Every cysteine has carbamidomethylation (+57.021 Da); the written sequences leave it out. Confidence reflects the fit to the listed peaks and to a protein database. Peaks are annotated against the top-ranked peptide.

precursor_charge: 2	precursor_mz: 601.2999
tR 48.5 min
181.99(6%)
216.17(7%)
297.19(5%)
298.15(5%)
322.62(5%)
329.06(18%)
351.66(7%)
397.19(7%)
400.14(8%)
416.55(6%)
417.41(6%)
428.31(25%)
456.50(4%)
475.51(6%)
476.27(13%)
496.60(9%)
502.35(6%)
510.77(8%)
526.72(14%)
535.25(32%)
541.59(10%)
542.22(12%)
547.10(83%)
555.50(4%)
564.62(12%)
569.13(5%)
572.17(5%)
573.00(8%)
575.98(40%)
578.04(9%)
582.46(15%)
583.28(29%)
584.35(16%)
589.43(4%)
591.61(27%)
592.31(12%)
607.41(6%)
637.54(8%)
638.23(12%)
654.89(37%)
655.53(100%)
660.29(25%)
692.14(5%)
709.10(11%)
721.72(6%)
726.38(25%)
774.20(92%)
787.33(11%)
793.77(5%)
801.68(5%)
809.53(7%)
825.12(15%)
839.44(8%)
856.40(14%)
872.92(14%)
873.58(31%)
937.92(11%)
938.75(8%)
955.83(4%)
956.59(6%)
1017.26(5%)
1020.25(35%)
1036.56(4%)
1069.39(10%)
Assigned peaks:
181.99 → y1
476.27 → y3
547.10 → y4
660.29 → y5
774.20 → y6
216.17 → b2
428.31 → b4
542.22 → b5
655.53 → b6
726.38 → b7
1020.25 → b9
638.23 → b6-NH3
400.14 → a4
329.06 → y2 or b3
856.40 → b8-NH3 or y7-NH3
873.58 → y7 or b8
592.31 → parent-H2O(2+)
Best candidate: TNLVNLAM(+15.99)FY [0.99]
PTMs: oxidation on M8
Formula: C55H84N12O16S
Precursor error: +0.3 ppm
Bonds covered: 6 of 9
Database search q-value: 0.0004
Species: Acetobacterium wieringae
Observed mass: 1200.585 Da

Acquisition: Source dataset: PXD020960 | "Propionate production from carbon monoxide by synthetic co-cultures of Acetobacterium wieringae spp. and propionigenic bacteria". Species listed for the study: Acetobacterium wieringae and Anaerotignum neopropionicum DSM 3847. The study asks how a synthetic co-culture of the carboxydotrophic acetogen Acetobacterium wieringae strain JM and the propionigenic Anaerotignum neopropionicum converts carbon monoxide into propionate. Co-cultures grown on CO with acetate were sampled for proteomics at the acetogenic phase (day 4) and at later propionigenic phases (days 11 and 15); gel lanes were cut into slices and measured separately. Sample conditions: strain: Acetobacterium wieringae strain JM + Anaerotignum neopropionicum DSM 3847; material: cell pellet; treatment: carbon monoxide with 20 mM acetate; medium: basal medium with 1 mM formate, 0.1 g/L yeast extract, 20 mM acetate, CO/N2/CO2 (50:30:20) headspace; time: day 15; extract: SDS lysate, in-gel trypsin digest; fraction: gel slice 3. Proteins were cut into peptides with trypsin. The measurements used LTQ Orbitrap as the mass spectrometer and CID for fragmentation. Expect fragment mass errors of up to 0.5 m/z.